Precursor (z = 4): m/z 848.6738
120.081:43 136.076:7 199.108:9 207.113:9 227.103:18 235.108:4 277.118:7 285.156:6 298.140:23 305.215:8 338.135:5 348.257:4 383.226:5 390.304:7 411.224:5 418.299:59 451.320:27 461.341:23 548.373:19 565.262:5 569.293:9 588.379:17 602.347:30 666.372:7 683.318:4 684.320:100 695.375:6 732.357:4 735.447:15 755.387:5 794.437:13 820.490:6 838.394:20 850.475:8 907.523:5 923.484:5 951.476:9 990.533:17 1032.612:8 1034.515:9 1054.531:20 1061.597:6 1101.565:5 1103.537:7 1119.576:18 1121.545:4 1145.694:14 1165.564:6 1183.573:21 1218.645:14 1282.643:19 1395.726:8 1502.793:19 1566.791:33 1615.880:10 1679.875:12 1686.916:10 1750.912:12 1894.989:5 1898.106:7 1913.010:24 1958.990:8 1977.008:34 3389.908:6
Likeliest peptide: (+304.21)-IC(+47.98)DPGLTSFEPEALGNLVEGM(+15.99)DFHK(+304.21)
Estimated confidence: very likely
Next best: n/a
Monoisotopic mass: 3390.6609 Da
Precursor error: +1.5 ppm
Explained intensity: 78%
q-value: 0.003
Observed mass: 3390.666 Da
Order taken from the database: P4-G5, T7-E10, P11-E12, G20-M21
Peaks accounted for:
mz,ion
120.081,imm F
199.108,internal-EP-CO
207.113,internal-SF-CO
227.103,internal-EP
235.108,internal-SF
277.118,internal-FE
285.156,internal-LGN
298.140,internal-PEA
305.215,cleaved tag
390.304,a1
411.224,internal-PEAL
418.299,b1
451.320,y1
569.293,b2
588.379,y2
684.320,b3
735.447,y3
755.387,y10(2+)
838.394,b5
850.475,y4
923.484,a6
951.476,b6
990.533,y6-CH4SO
1034.515,b7-H2O
1054.531,y6
1119.576,y7-CH4SO
1121.545,b8-H2O
1165.564,y7-H2O
1183.573,y7
1218.645,y8-CH4SO
1282.643,y8
1395.726,y9
1502.793,y11-CH4SO
1566.791,y11
1615.880,y12-CH4SO
1679.875,y12
1686.916,y13-CH4SO
1750.912,y13
1913.010,y15-CH4SO
1958.990,y15-H2O
1977.008,y15

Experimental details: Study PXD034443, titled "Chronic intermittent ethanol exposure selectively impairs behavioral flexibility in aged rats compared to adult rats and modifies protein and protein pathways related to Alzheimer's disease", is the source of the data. Organism of origin: Rattus norvegicus. The sample: material: hippocampus; time: aged (70 weeks old at start); tmt mix: ethanol gavage and water gavage rats; fraction: 20. Cleaved with trypsin. What were the spectra measured on? Q Exactive HF.